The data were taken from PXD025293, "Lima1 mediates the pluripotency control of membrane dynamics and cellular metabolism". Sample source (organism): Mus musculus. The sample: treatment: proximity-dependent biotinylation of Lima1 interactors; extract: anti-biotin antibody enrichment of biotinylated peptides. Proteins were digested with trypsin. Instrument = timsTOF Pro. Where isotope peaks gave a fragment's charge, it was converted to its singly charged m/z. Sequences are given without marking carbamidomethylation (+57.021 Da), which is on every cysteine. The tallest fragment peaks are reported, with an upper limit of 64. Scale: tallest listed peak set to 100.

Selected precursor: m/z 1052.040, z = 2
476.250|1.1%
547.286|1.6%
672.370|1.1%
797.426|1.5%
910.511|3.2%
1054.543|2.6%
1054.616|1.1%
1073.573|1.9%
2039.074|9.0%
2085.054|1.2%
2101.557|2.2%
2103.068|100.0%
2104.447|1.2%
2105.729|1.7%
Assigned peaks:
b4 476.25
b5 547.29
y5 672.37
b7 797.43
b8 910.51
b9 1073.57
p 2103.07
Hits: {"SFQIALHIYPM[Oxidation]NPELWK": 0.90}
Modifications: oxidation on M11; Calculated mass: 2102.0659 Da; Matched intensity: 85%; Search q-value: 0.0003; Protein: Tetratricopeptide repeat protein 33 (Ttc33, Q9D6K7); Organism: Mus musculus